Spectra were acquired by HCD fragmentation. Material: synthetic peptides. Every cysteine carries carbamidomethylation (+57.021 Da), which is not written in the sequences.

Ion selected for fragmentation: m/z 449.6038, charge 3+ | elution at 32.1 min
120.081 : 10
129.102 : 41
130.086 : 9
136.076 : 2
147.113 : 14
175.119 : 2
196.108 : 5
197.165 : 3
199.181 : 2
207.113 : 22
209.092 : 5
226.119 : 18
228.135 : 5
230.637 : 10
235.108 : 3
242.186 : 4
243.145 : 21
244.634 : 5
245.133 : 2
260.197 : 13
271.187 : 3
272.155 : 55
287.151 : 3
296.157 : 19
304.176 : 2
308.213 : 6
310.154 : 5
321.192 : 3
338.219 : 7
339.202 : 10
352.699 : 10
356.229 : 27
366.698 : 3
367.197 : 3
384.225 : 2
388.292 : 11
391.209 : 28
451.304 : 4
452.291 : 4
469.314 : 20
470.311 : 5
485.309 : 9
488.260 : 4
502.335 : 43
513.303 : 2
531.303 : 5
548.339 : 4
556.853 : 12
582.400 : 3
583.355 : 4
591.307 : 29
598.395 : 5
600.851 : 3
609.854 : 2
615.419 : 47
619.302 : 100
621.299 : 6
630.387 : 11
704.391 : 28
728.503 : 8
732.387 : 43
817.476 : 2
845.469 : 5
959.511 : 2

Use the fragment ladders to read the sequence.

The 3+ precursor at m/z 449.6038 corresponds to a neutral mass of 1345.790 Da.

Reading the y ions from the C-terminus, with water plus a proton (19.018) as the start:
y1 147.113: +128.095 = K
y2 260.197: +113.084 = L/I
y3 388.292: +128.095 = K
y4 502.335: +114.043 = N
y5 615.419: +113.084 = L/I
y6 728.503: +113.084 = L/I
Going from the last y ion to the whole peptide (MH+): 618.29 = an unread stretch

b ions read from the N-terminal end; the starting point is a proton (1.007):
b2 235.108: +234.101 = a gap, perhaps A + Y, or F + S, or H + P
b3 391.209: +156.101 = R
b4 488.260: +97.051 = P
b5 619.302: +131.042 = M
b6 732.387: +113.085 = L/I
b7 845.469: +113.082 = L/I
b8 959.511: +114.042 = N
Spacing between the final b ion and MH+ minus water: 369.28 = an unread stretch

That gives [234.101]RPMLLNKLK; these steps do not settle the rest. L stands for leucine or isoleucine, which have the same mass.

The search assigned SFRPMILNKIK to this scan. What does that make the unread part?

234.101 = SF (calculated 234.100)
Its calculated mass is 1345.790 Da, and the precursor gives 1345.790.

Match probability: 99%
Peaks accounted for:
y1+ 147.11
y2+ 260.20
y3+ 388.29
y4+ 502.34
y5+ 615.42
y5++ 308.21
y6+ 728.50
y9++ 556.85
y10++ 630.39
b2+ 235.11
b3+ 391.21
b3++ 196.11
b4+ 488.26
b4++ 244.63
b5+ 619.30
b5++ 310.15
b6+ 732.39
b6++ 366.70
b7+ 845.47
b8+ 959.51
b10++ 600.85
y1-H2O+ 129.10
y1-NH3+ 130.09
y2-H2O+ 242.19
y4-NH3+ 485.31
y5-NH3+ 598.40
y9-NH3++ 548.34
a2+ 207.11
a5+ 591.31
a6+ 704.39
a7+ 817.48
int. LN 228.14
int. NK 243.15
int. MI 245.13
int. FR 304.18
int. LNK 356.23
int. ILNK 469.31
immonium F 120.08